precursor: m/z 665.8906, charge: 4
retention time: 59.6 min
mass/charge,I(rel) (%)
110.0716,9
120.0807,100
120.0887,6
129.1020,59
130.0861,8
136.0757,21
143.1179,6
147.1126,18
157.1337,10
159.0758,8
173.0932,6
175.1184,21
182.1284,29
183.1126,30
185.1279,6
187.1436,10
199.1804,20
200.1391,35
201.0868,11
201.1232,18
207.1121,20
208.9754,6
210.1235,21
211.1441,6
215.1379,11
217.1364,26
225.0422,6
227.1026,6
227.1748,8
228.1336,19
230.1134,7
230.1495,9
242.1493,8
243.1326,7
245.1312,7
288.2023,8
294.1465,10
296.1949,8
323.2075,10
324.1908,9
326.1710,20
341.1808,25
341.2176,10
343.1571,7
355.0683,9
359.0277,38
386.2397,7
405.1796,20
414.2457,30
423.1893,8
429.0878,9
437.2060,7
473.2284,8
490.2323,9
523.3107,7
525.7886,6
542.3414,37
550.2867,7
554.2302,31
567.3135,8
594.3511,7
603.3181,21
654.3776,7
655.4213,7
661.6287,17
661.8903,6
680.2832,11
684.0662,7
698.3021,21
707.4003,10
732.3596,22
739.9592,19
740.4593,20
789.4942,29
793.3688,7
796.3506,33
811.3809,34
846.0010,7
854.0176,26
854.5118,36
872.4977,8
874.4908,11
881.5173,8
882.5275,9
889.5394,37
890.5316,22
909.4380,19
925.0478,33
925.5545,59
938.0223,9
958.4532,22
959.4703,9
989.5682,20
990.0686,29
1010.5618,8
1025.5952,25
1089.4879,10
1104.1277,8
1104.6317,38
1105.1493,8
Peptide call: QVLLSAAEAAEVILRVDNIIKAAPR [0.99]
Monoisotopic mass: 2659.5385 Da
Matched intensity: 34%
Backbone bonds with an ion: 14 of 24
From protein: T-complex protein 1 subunit beta (CCT2, P78371)
Residues: 502-526
Protein's organism: Homo sapiens
Measured neutral mass: 2659.533 Da
Ion assignments: 175.12 is y1; 200.14 is a2; 210.12 is b2-H2O; 228.13 is b2; 230.11 is internal SAA; 323.21 is b3-H2O; 324.19 is b3-NH3; 341.22 is b3; 414.25 is y4; 542.34 is y5; 594.35 is b6-H2O; 655.42 is y6; 661.63 is prec-NH3^4+; 707.40 is y20^3+; 739.96 is y13^2+; 740.46 is y13^2+ 13C; 789.49 is y14^2+; 854.02 is y15^2+; 854.51 is y15^2+ 13C; 889.54 is y16^2+; 925.05 is y17^2+; 925.55 is y17^2+ 13C; 938.02 is b18-H2O^2+; 989.57 is y18^2+; 990.07 is y18^2+ 13C; 1104.13 is y21^2+

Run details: Sample source (organism): Homo sapiens. Protease used: trypsin. Acquired with HCD fragmentation.